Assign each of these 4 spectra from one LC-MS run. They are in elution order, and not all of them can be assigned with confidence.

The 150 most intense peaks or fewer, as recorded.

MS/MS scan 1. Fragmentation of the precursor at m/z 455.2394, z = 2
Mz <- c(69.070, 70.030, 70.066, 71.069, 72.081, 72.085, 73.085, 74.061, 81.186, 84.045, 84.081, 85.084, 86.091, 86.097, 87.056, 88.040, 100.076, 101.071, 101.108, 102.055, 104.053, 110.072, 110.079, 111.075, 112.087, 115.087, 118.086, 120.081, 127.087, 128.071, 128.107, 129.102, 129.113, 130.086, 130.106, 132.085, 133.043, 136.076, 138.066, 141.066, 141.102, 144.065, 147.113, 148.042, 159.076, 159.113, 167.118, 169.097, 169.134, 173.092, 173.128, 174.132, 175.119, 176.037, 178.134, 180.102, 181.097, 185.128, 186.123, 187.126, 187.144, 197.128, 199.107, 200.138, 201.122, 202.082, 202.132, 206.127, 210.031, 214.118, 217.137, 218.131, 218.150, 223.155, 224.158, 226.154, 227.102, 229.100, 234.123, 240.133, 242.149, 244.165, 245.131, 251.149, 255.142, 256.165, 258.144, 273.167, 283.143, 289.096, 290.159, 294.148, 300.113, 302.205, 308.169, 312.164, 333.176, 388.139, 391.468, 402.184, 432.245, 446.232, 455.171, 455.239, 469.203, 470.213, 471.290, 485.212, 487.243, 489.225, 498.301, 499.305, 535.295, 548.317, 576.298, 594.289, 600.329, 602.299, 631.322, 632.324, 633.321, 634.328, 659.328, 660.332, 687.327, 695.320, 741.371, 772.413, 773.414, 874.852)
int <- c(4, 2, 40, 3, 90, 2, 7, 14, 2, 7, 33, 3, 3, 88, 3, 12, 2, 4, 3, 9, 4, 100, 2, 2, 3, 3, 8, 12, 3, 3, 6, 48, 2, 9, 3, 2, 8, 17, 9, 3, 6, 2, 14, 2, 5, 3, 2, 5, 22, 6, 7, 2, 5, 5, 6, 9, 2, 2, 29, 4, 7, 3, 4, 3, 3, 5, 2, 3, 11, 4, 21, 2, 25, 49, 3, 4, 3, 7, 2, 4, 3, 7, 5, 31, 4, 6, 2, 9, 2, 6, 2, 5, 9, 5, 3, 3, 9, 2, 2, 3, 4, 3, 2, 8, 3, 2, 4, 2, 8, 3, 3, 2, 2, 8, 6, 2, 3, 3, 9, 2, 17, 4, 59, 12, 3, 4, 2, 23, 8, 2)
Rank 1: HLGLC(+57.02)RPG, probability 60%
Peak annotations: 70.066 -> imm P; 71.069 -> imm P isotope; 86.097 -> imm L/I; 110.072 -> imm H; 111.075 -> imm H isotope; 112.087 -> imm R-NH3; 129.113 -> imm R; 133.043 -> imm C(cam); 173.092 -> y2; 223.155 -> a2; 224.158 -> a2 isotope; 251.149 -> b2; 290.159 -> b3-H2O; 308.169 -> b3; 312.164 -> y3-NH3; 446.232 -> precursor-H2O++; 455.239 -> precursor++; 487.243 -> int. GLC(+57.02)R; 489.225 -> y4; 602.299 -> y5; 659.328 -> y6; 660.332 -> y6 isotope; 772.413 -> y7; 773.414 -> y7 isotope

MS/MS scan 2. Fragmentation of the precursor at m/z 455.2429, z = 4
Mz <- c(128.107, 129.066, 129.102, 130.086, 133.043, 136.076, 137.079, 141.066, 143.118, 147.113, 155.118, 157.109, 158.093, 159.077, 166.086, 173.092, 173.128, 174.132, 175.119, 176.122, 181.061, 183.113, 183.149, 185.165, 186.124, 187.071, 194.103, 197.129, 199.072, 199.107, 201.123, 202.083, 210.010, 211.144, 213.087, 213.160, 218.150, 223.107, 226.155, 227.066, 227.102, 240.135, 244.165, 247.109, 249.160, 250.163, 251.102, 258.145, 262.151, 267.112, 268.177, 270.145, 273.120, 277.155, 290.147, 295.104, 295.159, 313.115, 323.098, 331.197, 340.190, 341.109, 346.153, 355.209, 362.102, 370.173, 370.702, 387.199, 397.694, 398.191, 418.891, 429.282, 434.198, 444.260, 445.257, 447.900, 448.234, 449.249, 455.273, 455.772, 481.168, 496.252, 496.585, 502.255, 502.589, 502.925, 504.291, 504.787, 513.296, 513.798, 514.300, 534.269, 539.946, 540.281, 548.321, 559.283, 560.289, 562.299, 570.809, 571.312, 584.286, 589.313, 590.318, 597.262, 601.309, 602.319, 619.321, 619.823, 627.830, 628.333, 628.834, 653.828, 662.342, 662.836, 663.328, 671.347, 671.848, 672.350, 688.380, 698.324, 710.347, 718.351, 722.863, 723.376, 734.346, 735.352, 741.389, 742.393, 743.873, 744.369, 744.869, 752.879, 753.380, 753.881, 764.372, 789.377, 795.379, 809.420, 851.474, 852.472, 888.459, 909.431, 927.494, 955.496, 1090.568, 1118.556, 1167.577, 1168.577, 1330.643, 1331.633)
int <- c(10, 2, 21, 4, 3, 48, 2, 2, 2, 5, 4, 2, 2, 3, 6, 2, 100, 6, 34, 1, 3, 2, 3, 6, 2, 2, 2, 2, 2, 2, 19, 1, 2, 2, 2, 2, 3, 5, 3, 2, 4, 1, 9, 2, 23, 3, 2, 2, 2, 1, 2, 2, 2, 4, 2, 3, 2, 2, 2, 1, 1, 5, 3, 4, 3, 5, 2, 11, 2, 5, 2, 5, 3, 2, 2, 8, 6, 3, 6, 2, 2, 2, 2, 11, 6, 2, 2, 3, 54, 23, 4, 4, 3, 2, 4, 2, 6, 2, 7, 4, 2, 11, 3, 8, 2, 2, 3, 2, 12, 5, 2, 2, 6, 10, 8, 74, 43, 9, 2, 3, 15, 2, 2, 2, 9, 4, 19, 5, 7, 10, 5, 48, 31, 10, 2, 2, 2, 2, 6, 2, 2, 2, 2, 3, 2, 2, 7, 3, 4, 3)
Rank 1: TVIYSS(+27.99)NKRPSGIPDR, probability 85%
Mods: formylation on S6 | Precursor error: -0.4 ppm | Intensity explained: 70%
Peak annotations: 136.076 -> imm Y; 137.079 -> imm Y isotope; 157.109 -> y1-H2O; 158.093 -> y1-NH3; 173.128 -> a2; 174.132 -> a2 isotope; 175.119 -> y1; 176.122 -> y1 isotope; 183.113 -> b2-H2O; 183.149 -> int. IP-CO; 185.165 -> int. VI-CO; 194.103 -> y3++; 201.123 -> b2; 211.144 -> int. IP; 213.087 -> int. PD; 213.160 -> int. VI; 223.107 -> int. YS-CO; 240.135 -> int. SGI-H2O; 249.160 -> int. IY-CO; 250.163 -> int. IY-CO isotope; 251.102 -> int. YS; 258.145 -> int. SGI; 273.120 -> y2-NH3; 277.155 -> int. IY; 290.147 -> y2; 370.173 -> y3-NH3; 387.199 -> y3; 418.891 -> y11+++; 447.900 -> y12+++; 448.234 -> y12+++ isotope; 449.249 -> y8++; 502.255 -> y13+++; 502.589 -> y13+++ isotope; 502.925 -> y13+++ 2nd isotope; 504.291 -> y9-H2O++; 504.787 -> y9-NH3++; 513.296 -> y9++; 513.798 -> y9++ isotope; 514.300 -> y9++ 2nd isotope; 539.946 -> y14+++; 540.281 -> y14+++ isotope; 619.321 -> y11-NH3++; 619.823 -> y11-NH3++ isotope; 627.830 -> y11++; 628.333 -> y11++ isotope; 628.834 -> y11++ 2nd isotope; 662.342 -> y12-H2O++; 662.836 -> y12-NH3++; 671.347 -> y12++; 671.848 -> y12++ isotope; 672.350 -> y12++ 2nd isotope; 723.376 -> y7-H2O; 741.389 -> y7; 742.393 -> y7 isotope; 743.873 -> y13-H2O++; 744.369 -> y13-NH3++; 744.869 -> y13-NH3++ isotope; 752.879 -> y13++; 753.380 -> y13++ isotope; 753.881 -> y13++ 2nd isotope; 809.420 -> y14++

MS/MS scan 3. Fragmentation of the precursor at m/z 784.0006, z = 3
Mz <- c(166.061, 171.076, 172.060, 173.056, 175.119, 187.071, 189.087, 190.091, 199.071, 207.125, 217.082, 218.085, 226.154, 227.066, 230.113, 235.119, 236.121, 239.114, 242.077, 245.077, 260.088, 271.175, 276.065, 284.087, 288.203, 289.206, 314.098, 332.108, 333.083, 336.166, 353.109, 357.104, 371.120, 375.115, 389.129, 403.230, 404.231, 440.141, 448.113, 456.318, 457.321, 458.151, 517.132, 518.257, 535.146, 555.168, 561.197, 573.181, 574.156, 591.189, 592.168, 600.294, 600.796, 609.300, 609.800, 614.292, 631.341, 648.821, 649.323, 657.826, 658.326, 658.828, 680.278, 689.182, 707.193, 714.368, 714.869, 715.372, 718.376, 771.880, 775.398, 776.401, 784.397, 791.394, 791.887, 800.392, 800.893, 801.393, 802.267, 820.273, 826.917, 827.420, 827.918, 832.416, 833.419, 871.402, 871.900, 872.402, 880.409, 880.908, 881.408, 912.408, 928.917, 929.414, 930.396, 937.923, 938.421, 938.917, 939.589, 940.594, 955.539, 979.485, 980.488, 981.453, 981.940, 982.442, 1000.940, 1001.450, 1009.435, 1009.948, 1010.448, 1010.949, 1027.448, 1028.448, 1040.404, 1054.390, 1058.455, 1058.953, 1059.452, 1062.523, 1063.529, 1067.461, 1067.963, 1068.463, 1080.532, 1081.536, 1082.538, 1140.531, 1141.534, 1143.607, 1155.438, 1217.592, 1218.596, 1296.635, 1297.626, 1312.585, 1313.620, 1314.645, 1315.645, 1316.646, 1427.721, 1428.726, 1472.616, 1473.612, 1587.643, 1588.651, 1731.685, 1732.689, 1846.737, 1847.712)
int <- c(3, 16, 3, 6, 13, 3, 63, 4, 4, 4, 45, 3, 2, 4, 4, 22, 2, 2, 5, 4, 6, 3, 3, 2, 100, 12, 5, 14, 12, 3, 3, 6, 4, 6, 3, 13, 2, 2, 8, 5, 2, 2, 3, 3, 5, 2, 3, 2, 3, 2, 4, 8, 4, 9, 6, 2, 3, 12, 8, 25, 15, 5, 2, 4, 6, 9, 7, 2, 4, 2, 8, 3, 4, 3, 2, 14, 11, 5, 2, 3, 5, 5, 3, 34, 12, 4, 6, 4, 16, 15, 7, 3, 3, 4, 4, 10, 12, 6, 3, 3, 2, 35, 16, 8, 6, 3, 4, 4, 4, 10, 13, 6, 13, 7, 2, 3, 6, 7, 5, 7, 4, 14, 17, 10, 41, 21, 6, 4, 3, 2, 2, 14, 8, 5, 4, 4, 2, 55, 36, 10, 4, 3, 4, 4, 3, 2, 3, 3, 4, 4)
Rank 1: SEDGSDC(+57.02)GDLPHTFGGSLDDIR, probability 99%
Mods: carbamidomethylation on C7 | Precursor error: -0.7 ppm | Intensity explained: 82% | Specificity: one end was not made by the enzyme
Peak annotations: 173.056 -> int. DG; 175.119 -> y1; 189.087 -> a2; 190.091 -> a2 isotope; 199.071 -> b2-H2O; 207.125 -> int. PH-CO; 217.082 -> b2; 218.085 -> b2 isotope; 227.066 -> int. ED-H2O; 235.119 -> int. PH; 236.121 -> int. PH isotope; 239.114 -> int. HT; 242.077 -> int. DGS-H2O; 245.077 -> int. ED; 260.088 -> int. DGS; 271.175 -> y2-NH3; 276.065 -> int. DC(+57.02); 288.203 -> y2; 289.206 -> y2 isotope; 314.098 -> b3-H2O; 332.108 -> b3; 336.166 -> int. PHT; 371.120 -> b4-H2O; 375.115 -> int. DGSD; 389.129 -> b4; 403.230 -> y3; 404.231 -> y3 isotope; 448.113 -> int. DC(+57.02)GD; 458.151 -> b5-H2O; 518.257 -> y4; 573.181 -> b6-H2O; 591.189 -> b6; 600.294 -> y11-H2O++; 600.796 -> y11-H2O++ isotope; 609.300 -> y11++; 609.800 -> y11++ isotope; 631.341 -> y5; 648.821 -> y12-H2O++; 649.323 -> y12-H2O++ isotope; 657.826 -> y12++; 658.326 -> y12++ isotope; 658.828 -> y12++ 2nd isotope; 714.368 -> y13++; 714.869 -> y13++ isotope; 715.372 -> y13++ 2nd isotope; 718.376 -> y6; 771.880 -> y14++; 775.398 -> y7; 776.401 -> y7 isotope; 791.394 -> y15-H2O++; 800.392 -> y15++; 800.893 -> y15++ isotope; 801.393 -> y15++ 2nd isotope; 832.416 -> y8; 833.419 -> y8 isotope; 871.402 -> y16-H2O++; 871.900 -> y16-NH3++; 872.402 -> y16-NH3++ isotope; 880.409 -> y16++; 880.908 -> y16++ isotope; 881.408 -> y16++ 2nd isotope; 928.917 -> y17-H2O++; 929.414 -> y17-NH3++; 937.923 -> y17++; 938.421 -> y17++ isotope; 938.917 -> y17++ 2nd isotope; 979.485 -> y9; 980.488 -> y9 isotope; 1000.940 -> y19-H2O++; 1001.450 -> y19-H2O++ isotope; 1009.948 -> y19++; 1010.448 -> y19++ isotope; 1010.949 -> y19++ 2nd isotope; 1058.455 -> y20-H2O++; 1058.953 -> y20-H2O++ isotope; 1059.452 -> y20-H2O++ 2nd isotope; 1062.523 -> y10-H2O; 1063.529 -> y10-H2O isotope; 1067.461 -> y20++; 1067.963 -> y20++ isotope; 1068.463 -> y20++ 2nd isotope; 1080.532 -> y10; 1081.536 -> y10 isotope; 1082.538 -> y10 2nd isotope; 1217.592 -> y11; 1218.596 -> y11 isotope; 1296.635 -> y12-H2O; 1314.645 -> y12; 1315.645 -> y12 isotope; 1316.646 -> y12 2nd isotope; 1427.721 -> y13; 1428.726 -> y13 isotope

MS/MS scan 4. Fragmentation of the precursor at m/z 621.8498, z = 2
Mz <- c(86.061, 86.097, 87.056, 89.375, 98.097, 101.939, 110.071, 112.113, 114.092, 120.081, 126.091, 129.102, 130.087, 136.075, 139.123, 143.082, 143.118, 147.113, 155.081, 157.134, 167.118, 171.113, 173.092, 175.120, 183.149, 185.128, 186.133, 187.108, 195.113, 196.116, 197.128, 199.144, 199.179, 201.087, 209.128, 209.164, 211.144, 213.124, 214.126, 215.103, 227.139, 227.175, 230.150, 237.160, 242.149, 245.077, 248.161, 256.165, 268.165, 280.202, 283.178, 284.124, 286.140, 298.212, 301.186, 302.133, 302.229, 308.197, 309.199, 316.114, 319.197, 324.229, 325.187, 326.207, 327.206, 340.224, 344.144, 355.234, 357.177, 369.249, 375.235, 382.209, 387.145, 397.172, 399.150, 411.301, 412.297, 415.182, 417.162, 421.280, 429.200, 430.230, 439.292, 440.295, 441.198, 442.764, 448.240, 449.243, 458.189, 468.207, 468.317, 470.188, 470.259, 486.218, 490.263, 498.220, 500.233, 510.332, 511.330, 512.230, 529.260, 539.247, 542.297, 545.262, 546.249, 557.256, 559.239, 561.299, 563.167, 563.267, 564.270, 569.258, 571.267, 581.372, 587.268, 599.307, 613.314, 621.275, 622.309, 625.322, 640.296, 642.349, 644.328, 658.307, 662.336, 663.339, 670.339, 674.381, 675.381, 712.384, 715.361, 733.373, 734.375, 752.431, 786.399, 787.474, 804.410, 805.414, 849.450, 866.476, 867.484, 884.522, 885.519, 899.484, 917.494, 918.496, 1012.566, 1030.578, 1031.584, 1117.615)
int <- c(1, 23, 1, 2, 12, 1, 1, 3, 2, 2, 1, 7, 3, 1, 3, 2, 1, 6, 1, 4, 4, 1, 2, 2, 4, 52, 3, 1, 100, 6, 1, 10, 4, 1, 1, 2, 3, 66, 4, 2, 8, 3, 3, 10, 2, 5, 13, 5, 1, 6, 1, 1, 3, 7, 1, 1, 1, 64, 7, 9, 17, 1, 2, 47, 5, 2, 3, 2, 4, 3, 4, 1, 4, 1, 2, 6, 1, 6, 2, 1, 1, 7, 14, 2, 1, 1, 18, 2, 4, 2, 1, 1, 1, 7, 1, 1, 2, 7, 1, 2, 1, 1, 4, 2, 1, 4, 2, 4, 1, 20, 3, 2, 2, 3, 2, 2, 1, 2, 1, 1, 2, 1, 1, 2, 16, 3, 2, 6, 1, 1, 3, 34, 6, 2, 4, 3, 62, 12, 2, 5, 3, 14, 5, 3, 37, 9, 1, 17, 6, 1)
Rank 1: (+26.02)-VSLLAAVDEATK, probability 90%
Mods: an acetaldehyde adduct on the N-terminus | Precursor error: -1.3 ppm | Intensity explained: 79%
Peak annotations: 86.097 -> imm L/I; 98.097 -> a1; 126.091 -> b1; 129.102 -> y1-H2O; 130.087 -> y1-NH3; 143.082 -> int. AA; 143.118 -> int. AV-CO; 147.113 -> y1; 155.081 -> int. AT-H2O; 171.113 -> int. AV; 173.092 -> int. AT; 185.128 -> a2; 186.133 -> a2 isotope; 187.108 -> int. VD-CO; 195.113 -> b2-H2O; 196.116 -> b2-H2O isotope; 199.179 -> int. LL-CO; 201.087 -> int. EA; 213.124 -> b2; 214.126 -> b2 isotope; 215.103 -> int. VD; 227.175 -> int. LL; 230.150 -> y2-H2O; 242.149 -> int. AAV; 245.077 -> int. DE; 248.161 -> y2; 256.165 -> int. LAA; 284.124 -> int. EAT-H2O; 286.140 -> int. AVD; 298.212 -> a3; 301.186 -> y3-H2O; 302.133 -> int. EAT; 308.197 -> b3-H2O; 309.199 -> b3-H2O isotope; 316.114 -> int. DEA; 319.197 -> y3; 326.207 -> b3; 344.144 -> int. VDE; 355.234 -> int. LAAV; 357.177 -> int. AAVD; 369.249 -> int. LLAA; 415.182 -> int. AVDE; 417.162 -> int. DEAT; 421.280 -> b4-H2O; 430.230 -> y4-H2O; 439.292 -> b4; 440.295 -> b4 isotope; 448.240 -> y4; 449.243 -> y4 isotope; 510.332 -> b5; 511.330 -> b5 isotope; 545.262 -> y5-H2O; 563.267 -> y5; 564.270 -> y5 isotope; 644.328 -> y6-H2O; 662.336 -> y6; 663.339 -> y6 isotope; 715.361 -> y7-H2O; 733.373 -> y7; 734.375 -> y7 isotope; 786.399 -> y8-H2O; 804.410 -> y8; 805.414 -> y8 isotope; 899.484 -> y9-H2O; 917.494 -> y9; 918.496 -> y9 isotope; 1012.566 -> y10-H2O; 1030.578 -> y10; 1031.584 -> y10 isotope; 1117.615 -> y11

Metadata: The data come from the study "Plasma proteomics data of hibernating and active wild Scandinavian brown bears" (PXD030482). Taxon: Ursus arctos arctos. Experimental condition: material: blood plasma (EDTA); extract: 50K MWCO filter permeate. Protein digestion was performed with trypsin. Instrument = Q Exactive HF; fragmentation = HCD.